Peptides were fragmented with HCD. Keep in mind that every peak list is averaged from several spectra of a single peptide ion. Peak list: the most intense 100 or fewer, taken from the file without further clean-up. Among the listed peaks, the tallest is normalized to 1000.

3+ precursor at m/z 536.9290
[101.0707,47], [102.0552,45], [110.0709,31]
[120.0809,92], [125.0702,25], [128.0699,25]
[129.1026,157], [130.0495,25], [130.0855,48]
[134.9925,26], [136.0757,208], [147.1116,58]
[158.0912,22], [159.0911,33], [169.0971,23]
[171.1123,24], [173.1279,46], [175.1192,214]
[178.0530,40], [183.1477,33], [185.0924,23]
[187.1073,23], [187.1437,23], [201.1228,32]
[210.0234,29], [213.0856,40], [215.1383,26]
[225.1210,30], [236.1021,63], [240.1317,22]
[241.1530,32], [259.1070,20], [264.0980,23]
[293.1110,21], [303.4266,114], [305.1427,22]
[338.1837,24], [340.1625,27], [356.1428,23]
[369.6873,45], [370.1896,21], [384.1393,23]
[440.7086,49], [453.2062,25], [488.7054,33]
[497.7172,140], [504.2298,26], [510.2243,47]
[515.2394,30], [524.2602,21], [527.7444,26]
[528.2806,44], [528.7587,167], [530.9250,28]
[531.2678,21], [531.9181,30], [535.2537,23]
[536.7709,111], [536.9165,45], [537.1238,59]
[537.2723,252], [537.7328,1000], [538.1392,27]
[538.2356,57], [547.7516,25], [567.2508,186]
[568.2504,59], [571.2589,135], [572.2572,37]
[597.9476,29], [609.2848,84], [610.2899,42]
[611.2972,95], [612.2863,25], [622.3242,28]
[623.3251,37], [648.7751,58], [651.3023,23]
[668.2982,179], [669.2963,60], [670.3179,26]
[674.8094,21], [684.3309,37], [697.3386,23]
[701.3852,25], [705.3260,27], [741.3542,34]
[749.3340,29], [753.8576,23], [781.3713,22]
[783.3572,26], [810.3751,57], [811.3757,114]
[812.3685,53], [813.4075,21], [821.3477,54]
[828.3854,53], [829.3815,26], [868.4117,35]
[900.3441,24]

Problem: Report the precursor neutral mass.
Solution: 1607.765 Da; that is (m/z − 1.00728) times 3.

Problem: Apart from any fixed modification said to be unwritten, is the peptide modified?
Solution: Nope.

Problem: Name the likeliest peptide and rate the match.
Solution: NRDGQLGSLTGGYDR, 0.99

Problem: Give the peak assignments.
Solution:
175.12	y1
453.21	y3
510.22	y4
567.25	y5
668.30	y6
781.37	y7
868.41	y8
612.29	y12^2+
136.08	b2^2+
571.26	b5
684.33	b6
741.35	b7
828.39	b8
158.09	y1-NH3
810.38	b8-H2O
811.38	b8-NH3
651.30	b13-H2O^2+
530.93	prec-H2O^3+
531.27	prec-NH3^3+
536.92	prec^3+
101.07	Imm-Q
568.25	y5 13C
572.26	b5 13C
669.30	y6 13C
812.37	b8-NH3 13C
829.38	b8 13C

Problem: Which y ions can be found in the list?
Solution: y1, y3, y4, y5, y6, y7, y8 and y12.

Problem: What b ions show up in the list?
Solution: b2, b5, b6, b7 and b8.